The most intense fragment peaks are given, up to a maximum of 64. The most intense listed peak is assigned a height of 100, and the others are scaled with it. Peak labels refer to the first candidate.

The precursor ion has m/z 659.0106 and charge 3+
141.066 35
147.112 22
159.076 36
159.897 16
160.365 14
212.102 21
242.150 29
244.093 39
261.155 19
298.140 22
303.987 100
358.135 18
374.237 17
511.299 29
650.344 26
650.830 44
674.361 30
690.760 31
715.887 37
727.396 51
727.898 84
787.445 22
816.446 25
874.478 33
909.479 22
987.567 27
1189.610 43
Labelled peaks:
| m/z | ion |
|---|---|
| 650.830 | y11-NH3^2+ |
| 1189.610 | y10 |
| 715.887 | y12^2+ |
| 159.076 | b2 |
| 141.066 | b2-H2O |
| 874.478 | y7 |
| 674.361 | y5 |
| 242.150 | internal LQ |
| 511.299 | y4 |
| 987.567 | y8 |
| 650.344 | y11-H2O^2+ |
| 147.112 | y1 |
| 787.445 | y6 |
| 212.102 | b3-H2O |
| 261.155 | y2 |
| 374.237 | y3 |
Best hit: GTADSILQSDLSLYHLNK
Confidence: 99%
Formula: C86H139N23O30 | Calculated monoisotopic mass: 1974.0058 Da | Precursor mass error: +2.1 ppm | Share of listed intensity explained: 53% | Bond coverage: 11 of 17 | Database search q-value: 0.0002 | From protein: Protein phosphatase 1E isoform X1 (ppm1e, A0AC58GK46) | Position in protein: 74-91 | Measured neutral mass: 1974.010 Da

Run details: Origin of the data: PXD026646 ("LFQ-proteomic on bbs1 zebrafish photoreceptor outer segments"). The sample was taken from Danio rerio. The enzyme used for digestion was trypsin. Data were collected with HCD fragmentation on Q Exactive HF.